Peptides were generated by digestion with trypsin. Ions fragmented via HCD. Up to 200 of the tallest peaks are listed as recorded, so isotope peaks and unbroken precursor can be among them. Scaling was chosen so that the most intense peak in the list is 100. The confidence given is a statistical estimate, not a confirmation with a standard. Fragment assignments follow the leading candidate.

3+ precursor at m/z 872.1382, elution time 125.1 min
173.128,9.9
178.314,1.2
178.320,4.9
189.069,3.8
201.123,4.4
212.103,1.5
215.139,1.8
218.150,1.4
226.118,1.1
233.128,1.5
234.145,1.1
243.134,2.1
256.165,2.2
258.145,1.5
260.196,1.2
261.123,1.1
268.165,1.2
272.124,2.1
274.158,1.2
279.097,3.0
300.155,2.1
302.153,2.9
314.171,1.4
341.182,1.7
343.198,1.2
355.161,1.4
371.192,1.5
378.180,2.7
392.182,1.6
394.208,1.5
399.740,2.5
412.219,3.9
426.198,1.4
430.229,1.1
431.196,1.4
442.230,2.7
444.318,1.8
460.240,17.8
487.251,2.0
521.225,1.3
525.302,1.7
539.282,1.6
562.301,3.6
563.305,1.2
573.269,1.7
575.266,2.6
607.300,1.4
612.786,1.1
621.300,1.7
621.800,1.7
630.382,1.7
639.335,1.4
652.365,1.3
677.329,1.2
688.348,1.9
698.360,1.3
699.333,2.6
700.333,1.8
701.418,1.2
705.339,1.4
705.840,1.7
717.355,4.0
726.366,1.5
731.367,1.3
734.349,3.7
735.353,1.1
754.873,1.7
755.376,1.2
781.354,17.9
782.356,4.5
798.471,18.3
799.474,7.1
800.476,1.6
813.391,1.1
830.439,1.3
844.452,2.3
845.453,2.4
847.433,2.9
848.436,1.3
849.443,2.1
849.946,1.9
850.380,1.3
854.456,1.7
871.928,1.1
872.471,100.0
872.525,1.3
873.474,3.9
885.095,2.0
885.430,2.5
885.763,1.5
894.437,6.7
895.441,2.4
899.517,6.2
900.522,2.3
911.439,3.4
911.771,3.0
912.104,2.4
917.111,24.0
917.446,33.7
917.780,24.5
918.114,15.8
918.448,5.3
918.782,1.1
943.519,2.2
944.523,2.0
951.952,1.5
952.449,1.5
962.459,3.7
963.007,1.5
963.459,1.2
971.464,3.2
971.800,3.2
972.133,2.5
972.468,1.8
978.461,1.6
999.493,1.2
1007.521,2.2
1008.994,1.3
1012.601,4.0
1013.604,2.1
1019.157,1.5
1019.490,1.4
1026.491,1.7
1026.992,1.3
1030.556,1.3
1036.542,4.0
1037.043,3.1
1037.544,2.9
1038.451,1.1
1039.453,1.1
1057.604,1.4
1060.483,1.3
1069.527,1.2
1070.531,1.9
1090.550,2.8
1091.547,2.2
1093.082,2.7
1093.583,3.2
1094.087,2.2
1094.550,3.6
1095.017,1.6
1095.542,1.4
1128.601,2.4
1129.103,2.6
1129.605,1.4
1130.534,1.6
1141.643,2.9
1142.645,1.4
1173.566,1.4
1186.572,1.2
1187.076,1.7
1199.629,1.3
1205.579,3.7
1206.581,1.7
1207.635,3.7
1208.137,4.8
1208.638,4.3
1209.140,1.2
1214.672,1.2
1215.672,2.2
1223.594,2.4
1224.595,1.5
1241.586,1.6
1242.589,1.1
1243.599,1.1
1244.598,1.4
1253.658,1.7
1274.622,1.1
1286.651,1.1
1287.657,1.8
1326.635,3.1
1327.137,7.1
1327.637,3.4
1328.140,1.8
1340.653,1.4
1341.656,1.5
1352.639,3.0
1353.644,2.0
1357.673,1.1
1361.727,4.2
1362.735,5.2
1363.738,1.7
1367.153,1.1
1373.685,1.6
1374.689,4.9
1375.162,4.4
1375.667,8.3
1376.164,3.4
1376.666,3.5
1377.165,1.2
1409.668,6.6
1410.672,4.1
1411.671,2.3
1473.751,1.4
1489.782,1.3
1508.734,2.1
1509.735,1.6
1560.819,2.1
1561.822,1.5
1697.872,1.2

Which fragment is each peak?
y2 +LK 260.196
y4 +AL 444.318
y6 +GE 630.382
y7 +A 701.418
y8 +P 798.471
y8^2+ 399.740
y9 +T 899.517
y10 +L 1012.601
y11 +E 1141.643
y13 +GY 1361.727
y14 +Q 1489.782
y15 +A 1560.819
y16 +H 1697.872
y16^2+ 849.443
y18^2+ +VQ 963.007
y19^2+ +F 1036.542
y20^2+ +L 1093.082
y21^2+ +A 1128.601
y23^2+ +GT 1207.635
b2 +SL 201.123
b3 +G 258.145
b5 +TA 430.229
b12 1253.658
b14 +GY 1473.751
b4-H2O 341.182
b5-H2O 412.219
b6-H2O 525.302
a2 173.128
internal-PAG 226.118
internal-EAL 314.171
internal-LGTA 343.198
internal-PAGE 355.161
internal-GEAL 371.192
internal-PAGEA 426.198
internal-PAGEAL 539.282
y8 iso1 799.474
y8 iso2 800.476
y16^2+ iso1 849.946
y9 iso1 900.522
y10 iso1 1013.604
y19^2+ iso1 1037.043
y19^2+ iso2 1037.544
y20^2+ iso1 1093.583
y20^2+ iso2 1094.087
y21^2+ iso1 1129.103
y21^2+ iso2 1129.605
y11 iso1 1142.645
y23^2+ iso1 1208.137
y23^2+ iso2 1208.638
y23^2+ iso3 1209.140
y13 iso1 1362.735
y13 iso2 1363.738
y15 iso1 1561.822

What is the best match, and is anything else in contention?
SLGTALFVQHAQGYELTPAGEALLK
How sure: secure
Probable co-eluting peptide: MGIEAAYPPFNNKDASGNVVGFDKDIGDALC[+57.0215]AK (4+), giving b2 189.069, y2 218.150, b3 302.153, y3 378.180, b4 431.196, y5 562.301, b6 573.269, y6 677.329, y7 734.349, y8 847.433, y9 962.459, y10 1090.550, y11 1205.579, y12 1352.639, y13 1409.668, y14 1508.734